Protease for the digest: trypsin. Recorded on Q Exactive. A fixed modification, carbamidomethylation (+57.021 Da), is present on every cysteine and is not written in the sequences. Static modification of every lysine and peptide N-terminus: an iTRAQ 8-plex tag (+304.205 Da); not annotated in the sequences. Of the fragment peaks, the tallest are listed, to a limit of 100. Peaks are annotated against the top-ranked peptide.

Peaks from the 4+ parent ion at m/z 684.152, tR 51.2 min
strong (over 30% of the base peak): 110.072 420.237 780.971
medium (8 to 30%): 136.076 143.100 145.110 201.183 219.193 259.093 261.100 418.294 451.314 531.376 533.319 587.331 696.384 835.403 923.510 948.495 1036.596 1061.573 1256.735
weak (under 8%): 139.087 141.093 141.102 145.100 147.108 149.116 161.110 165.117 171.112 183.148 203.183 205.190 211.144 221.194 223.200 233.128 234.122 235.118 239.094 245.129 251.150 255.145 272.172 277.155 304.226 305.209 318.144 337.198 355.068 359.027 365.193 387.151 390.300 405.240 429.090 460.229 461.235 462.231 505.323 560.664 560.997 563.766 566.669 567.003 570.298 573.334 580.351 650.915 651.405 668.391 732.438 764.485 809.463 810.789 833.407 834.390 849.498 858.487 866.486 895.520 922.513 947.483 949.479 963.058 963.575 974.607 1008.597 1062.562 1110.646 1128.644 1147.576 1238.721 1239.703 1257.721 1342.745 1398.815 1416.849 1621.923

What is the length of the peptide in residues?
Its length is 19 residues.

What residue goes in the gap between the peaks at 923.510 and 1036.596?
A difference of 113.086 is observed; it matches leucine or isoleucine (L/I), residue mass 113.084.

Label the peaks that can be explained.
451.314 = y1 +K | 580.351 = y2 +E | 651.405 = y3 +A | 764.485 = y4 +I | 974.607 = y6 +PI | 650.915 = y9^2 +GLR | 732.438 = y10^2 +Y | 780.971 = y11^2 +P | 849.498 = y12^2 +H | 566.669 = y12^3 | 963.058 = y15^2 +GGL | 420.237 = b1 +D | 533.319 = b2 +I | 696.384 = b3 +Y | 809.463 = b4 +L | 866.486 = b5 +G | 923.510 = b6 +G | 1036.596 = b7 +L | 587.331 = b8^2 +H | 505.323 = a2 | 668.391 = a3 | 1008.597 = a7 | 171.112 = internal-LG | 183.148 = internal-PI-CO | 211.144 = internal-PI | 235.118 = internal-HP | 251.150 = internal-LH | 277.155 = internal-IY | 318.144 = internal-PYG | 365.193 = internal-GGLH | 110.072 = H immonium | 136.076 = Y immonium | 305.209 = tag ion | 567.003 = y12^3 M+1

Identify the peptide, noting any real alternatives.
DIYLGGLHPYGLRPIIAEK
How sure: confident, 99%

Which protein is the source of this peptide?
Serotransferrin (B3VQI2), residues 76 to 94; the same sequence is also encoded elsewhere (other genes: 1).

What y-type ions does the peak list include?
y1, y2, y3, y4, y6, y9, y10, y11, y12 and y15.

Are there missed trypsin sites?
The peptide contains none.